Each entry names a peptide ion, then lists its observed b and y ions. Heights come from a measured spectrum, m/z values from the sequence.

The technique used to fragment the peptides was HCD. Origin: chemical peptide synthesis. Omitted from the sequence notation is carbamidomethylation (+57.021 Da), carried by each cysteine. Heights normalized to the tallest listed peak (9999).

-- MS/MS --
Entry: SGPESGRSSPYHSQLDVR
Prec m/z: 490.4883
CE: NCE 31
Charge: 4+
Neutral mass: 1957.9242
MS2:
145.061|1556 = b2
175.119|599 = y1
242.114|75 = b3
274.187|9999 = y2
359.198|46 = y6++
371.156|73 = b4
372.193|59 = y9+++
389.214|337 = y3
427.728|822 = y7++
502.298|750 = y4
530.266|1954 = y14+++
557.786|272 = y9++
573.280|3227 = y15+++
601.302|75 = y10++
605.631|3718 = y16+++
621.779|197 = b12++
624.638|1764 = y17+++
630.357|917 = y5
644.818|139 = y11++
717.389|3034 = y6
751.379|54 = y13++
758.343|122 = b8
785.866|60 = b15++
794.895|456 = y14++
854.448|464 = y7
859.416|446 = y15++
1017.511|143 = y8

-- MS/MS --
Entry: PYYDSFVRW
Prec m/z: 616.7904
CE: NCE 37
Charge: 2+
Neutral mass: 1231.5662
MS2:
205.097|1675 = y1
261.123|3947 = b2
361.198|844 = y2
424.187|219 = b3
460.267|912 = y3
539.214|330 = b4
607.335|928 = y4
694.367|9086 = y5
809.394|4628 = y6
972.457|9999 = y7
1135.521|6669 = y8

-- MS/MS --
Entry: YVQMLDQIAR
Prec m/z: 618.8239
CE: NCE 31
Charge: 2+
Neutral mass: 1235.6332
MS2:
175.119|1229 = y1
246.156|1297 = y2
263.139|2284 = b2
358.208|234 = y6++
359.240|771 = y3
391.198|2824 = b3
487.299|3513 = y4
487.758|148 = y8++
522.238|398 = b4
602.326|4511 = y5
715.410|5825 = y6
846.450|8720 = y7
878.408|165 = b7
974.509|9999 = y8
1073.577|606 = y9

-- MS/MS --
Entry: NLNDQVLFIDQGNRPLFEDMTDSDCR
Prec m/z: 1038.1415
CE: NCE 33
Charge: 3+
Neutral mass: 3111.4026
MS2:
175.119|993 = y1
228.134|3635 = b2
335.150|9999 = y2
342.177|684 = b3
450.177|225 = y3
457.204|2206 = b4
537.209|4126 = y4
585.263|745 = b5
652.236|201 = y5
684.331|978 = b6
753.283|372 = y6
797.415|240 = b7
821.353|377 = y13++
884.324|2961 = y7
906.886|482 = y15++
944.484|425 = b8
970.915|3603 = y16++
999.351|821 = y8
1028.428|1988 = y17++
1057.537|278 = b18++
1084.970|1477 = y18++
1128.393|449 = y9
1158.505|2417 = y19++
1215.047|3474 = y20++
1264.581|991 = y21++
1275.462|270 = y10
1328.610|454 = y22++
1386.124|591 = y23++
1388.546|242 = y11
1443.145|569 = y24++
1485.599|909 = y12

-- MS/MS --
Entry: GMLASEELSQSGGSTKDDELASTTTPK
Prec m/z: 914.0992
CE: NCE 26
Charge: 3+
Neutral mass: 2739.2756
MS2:
189.069|1898 = b2
244.166|1112 = y2
302.153|2556 = b3
373.190|801 = b4
460.222|294 = b5
634.341|408 = y6
653.330|211 = y12++
705.378|851 = y7
804.392|368 = y16++
818.462|359 = y8
831.392|351 = b8
847.908|1570 = y17++
911.937|1131 = y18++
955.453|5854 = y19++
1011.995|2907 = y20++
1076.516|3996 = y21++
1141.037|3740 = y22++
1177.558|663 = y11
1184.554|9999 = y23++
1220.072|6513 = y24++
1276.614|1616 = y25++

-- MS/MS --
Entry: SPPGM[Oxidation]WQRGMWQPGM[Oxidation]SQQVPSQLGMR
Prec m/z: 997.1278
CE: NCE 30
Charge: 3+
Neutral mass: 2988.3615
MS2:
175.119|1527 = y1
185.092|4765 = b2
282.145|799 = b3
691.356|888 = y6
729.824|2717 = b12++
766.371|4958 = y14++
788.408|9999 = y7
887.477|2656 = y8
956.441|680 = b8
988.961|2693 = y17++
1015.535|1586 = y9
1143.594|1594 = y10
1159.551|858 = y20++
1230.626|2084 = y11
1330.582|1000 = b11
1403.146|3103 = y24++
1458.641|3361 = b12
1531.736|1014 = y14

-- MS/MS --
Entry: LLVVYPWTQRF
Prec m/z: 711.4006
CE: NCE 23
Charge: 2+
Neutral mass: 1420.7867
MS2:
166.086|1748 = y1
227.175|3120 = b2
322.187|151 = y2
326.244|3073 = b3
417.716|578 = y6++
425.312|2423 = b4
499.248|1257 = y7++
548.782|168 = y8++
551.294|286 = y4
588.376|2235 = b5
598.317|1192 = y9++
737.373|213 = y5
834.426|9999 = y6
972.555|167 = b8
997.489|5551 = y7
1096.557|3315 = y8
1195.626|1824 = y9

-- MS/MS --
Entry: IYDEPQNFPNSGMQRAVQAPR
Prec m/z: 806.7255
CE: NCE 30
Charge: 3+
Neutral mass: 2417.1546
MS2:
175.119|513 = y1
277.155|987 = b2
392.182|1898 = b3
521.224|664 = b4
706.365|6406 = y13++
746.336|463 = b6
779.899|2107 = y14++
836.920|2832 = y15++
889.402|700 = b15++
900.950|1009 = y16++
949.476|9999 = y17++
1013.997|1150 = y18++
1071.511|3120 = y19++

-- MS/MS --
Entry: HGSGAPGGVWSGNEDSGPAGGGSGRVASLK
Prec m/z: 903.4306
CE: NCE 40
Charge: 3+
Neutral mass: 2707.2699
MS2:
147.113|2158 = y1
195.088|5522 = b2
254.119|292 = b6++
260.197|851 = y2
282.120|924 = b3
311.141|485 = b8++
339.141|1373 = b4
347.229|995 = y3
410.178|9999 = b5
418.266|1139 = y4
453.714|503 = b10++
494.780|738 = y11++
517.334|505 = y5
530.299|434 = y12++
564.253|820 = b7
578.825|1754 = y13++
607.336|590 = y14++
621.274|3120 = b8
650.852|512 = y15++
720.342|6928 = b9
730.457|539 = y7
817.489|410 = y8
874.510|1328 = y9
906.422|2080 = b10
931.532|2990 = y10
988.553|7148 = y11
993.454|785 = b11
1059.591|3254 = y12
1156.643|3291 = y13
1164.518|534 = b13
1213.665|2815 = y14
1300.697|3015 = y15
1415.724|931 = y16